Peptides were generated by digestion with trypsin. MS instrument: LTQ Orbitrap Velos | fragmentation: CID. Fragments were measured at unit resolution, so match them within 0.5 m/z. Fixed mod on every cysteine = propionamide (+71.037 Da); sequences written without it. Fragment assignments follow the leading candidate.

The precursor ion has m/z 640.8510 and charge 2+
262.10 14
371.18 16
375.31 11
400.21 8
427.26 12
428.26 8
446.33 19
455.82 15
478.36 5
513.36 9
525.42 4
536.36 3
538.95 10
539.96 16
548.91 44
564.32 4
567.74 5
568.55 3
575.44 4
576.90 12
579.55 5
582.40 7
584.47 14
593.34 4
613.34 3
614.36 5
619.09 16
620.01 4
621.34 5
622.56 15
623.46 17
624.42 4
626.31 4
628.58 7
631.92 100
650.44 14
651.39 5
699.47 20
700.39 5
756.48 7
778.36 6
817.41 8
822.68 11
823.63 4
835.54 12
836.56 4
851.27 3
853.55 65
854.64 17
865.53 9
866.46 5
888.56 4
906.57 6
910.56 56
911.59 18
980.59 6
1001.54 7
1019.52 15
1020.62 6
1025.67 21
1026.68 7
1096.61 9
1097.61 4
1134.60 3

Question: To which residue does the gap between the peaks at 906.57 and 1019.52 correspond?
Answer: The spacing comes out at 112.95. That corresponds to leucine or isoleucine (L/I), residue mass 113.08.

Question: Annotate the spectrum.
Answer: 262.10 y2, 371.18 b4, 375.31 y3, 400.21 a5, 427.26 y9^2+, 446.33 y4, 455.82 y10^2+, 513.36 y11^2+, 525.42 b6, 539.96 y12-H2O^2+, 548.91 y12^2+, 564.32 b7-H2O, 582.40 b7, 584.47 y13^2+, 621.34 b8-H2O, 631.92 prec-H2O^2+, 699.47 y7, 700.39 y7 iso1, 756.48 y8, 817.41 b10-H2O, 835.54 b10 or y9-H2O, 853.55 y9, 854.64 y9 iso1, 888.56 b11-H2O, 906.57 b11, 910.56 y10, 911.59 y10 iso1, 1001.54 b12-H2O, 1019.52 b12, 1020.62 b12 iso1, 1025.67 y11, 1026.68 y11 iso1, 1096.61 y12, 1097.61 y12 iso1

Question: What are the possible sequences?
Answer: IAADGPGGPVAISR (0.99)